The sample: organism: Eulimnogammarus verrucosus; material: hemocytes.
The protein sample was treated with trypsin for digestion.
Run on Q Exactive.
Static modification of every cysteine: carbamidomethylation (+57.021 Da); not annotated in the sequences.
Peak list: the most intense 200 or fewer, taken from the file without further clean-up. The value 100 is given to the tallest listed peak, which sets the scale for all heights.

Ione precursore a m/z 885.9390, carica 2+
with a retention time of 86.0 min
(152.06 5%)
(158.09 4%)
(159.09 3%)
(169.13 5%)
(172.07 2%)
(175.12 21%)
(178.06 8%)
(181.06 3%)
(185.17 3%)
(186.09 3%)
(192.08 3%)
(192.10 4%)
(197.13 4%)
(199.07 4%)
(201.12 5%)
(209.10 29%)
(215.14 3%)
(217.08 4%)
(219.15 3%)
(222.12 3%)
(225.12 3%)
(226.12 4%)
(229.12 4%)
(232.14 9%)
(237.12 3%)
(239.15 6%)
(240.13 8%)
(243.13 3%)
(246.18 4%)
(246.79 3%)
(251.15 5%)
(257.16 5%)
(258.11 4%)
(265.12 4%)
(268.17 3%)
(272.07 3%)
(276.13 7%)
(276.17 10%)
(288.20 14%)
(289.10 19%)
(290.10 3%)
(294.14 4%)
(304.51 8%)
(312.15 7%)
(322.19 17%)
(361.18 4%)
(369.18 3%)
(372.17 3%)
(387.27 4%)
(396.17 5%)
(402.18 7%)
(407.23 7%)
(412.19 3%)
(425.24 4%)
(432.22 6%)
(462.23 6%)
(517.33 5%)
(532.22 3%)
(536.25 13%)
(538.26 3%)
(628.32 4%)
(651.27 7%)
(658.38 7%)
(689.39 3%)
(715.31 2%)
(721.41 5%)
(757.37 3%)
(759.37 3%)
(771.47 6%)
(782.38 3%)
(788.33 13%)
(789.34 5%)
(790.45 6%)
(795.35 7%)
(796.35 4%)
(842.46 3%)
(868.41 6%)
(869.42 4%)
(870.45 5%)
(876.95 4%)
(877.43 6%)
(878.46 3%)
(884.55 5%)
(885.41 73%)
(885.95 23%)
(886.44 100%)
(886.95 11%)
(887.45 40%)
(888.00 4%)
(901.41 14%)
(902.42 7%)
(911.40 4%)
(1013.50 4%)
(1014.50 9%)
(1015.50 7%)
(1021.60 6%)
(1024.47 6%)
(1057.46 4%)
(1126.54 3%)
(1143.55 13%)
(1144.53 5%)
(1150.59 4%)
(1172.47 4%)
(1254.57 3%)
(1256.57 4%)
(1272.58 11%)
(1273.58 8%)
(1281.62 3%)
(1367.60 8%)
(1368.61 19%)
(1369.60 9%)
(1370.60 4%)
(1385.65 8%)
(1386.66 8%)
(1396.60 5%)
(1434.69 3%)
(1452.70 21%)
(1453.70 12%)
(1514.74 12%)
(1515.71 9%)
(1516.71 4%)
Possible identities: {"KQELEEILHDMETR": "near certain, 99%"}
Chemical formula: C74H123N21O27S; Precursor error: +0.9 ppm; Explained intensity: 23%; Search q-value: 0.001; Observed mass: 1769.863 Da; Order taken from the database: K1-Q2, M11-E12
Ion assignments:
158.09 → y1-NH3
175.12 → y1
239.15 → b2-H2O
240.13 → b2-NH3
257.16 → b2
276.17 → y2
369.18 → b3-NH3
372.17 → int ELE
536.25 → y4
628.32 → b5
651.27 → y5
757.37 → b6
788.33 → y6
789.34 → y6 iso1
842.46 → a7
870.45 → b7
877.43 → precursor-NH3++
901.41 → y7
902.42 → y7 iso1
1014.50 → y8
1015.50 → y8 iso1
1126.54 → y9-NH3
1143.55 → y9
1254.57 → y10-H2O
1272.58 → y10
1273.58 → y10 iso1
1385.65 → y11
1386.66 → y11 iso1
1514.74 → y12